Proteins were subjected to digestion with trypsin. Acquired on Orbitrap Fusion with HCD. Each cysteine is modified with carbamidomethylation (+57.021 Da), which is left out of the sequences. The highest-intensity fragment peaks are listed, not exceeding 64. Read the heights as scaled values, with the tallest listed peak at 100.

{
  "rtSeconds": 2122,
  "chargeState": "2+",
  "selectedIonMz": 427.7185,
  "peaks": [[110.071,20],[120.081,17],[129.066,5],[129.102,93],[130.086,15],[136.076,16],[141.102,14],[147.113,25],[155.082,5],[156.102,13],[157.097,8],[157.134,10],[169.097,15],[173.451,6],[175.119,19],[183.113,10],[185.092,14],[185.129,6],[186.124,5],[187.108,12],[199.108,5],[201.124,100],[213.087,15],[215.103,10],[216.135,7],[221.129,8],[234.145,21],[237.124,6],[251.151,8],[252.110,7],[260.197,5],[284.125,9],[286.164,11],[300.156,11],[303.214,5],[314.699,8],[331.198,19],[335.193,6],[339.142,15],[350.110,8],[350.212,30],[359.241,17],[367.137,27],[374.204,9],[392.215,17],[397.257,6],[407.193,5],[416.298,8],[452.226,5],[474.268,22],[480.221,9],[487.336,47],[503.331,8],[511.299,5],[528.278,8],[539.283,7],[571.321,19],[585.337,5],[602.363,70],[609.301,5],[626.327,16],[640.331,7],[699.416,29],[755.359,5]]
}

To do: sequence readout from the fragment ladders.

At charge 2+, a precursor m/z of 427.7185 gives a neutral mass of 853.422 Da.

For the y series, read from the C-terminus and start from water plus a proton (19.018):
y1 147.113: +128.095 = K
y2 234.145: +87.032 = S
y3 335.193: +101.048 = T
y4 392.215: +57.022 = G
y5 539.283: +147.068 = F
y6 640.331: +101.048 = T
y7 755.359: +115.028 = D
The gap from the last y ion to the whole peptide (MH+) is 99.07, which corresponds to V

Peptide matched to the spectrum: VDTFGTSK, computed mass 853.418 Da.

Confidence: 0.99
Fragment matches:
129.10	y1-H2O
147.11	y1
234.15	y2
392.22	y4
120.08	immonium F
130.09	y1-NH3
187.11	a2
215.10	b2
374.20	y4-H2O
640.33	y6
216.14	y2-H2O
539.28	y5
335.19	y3
755.36	y7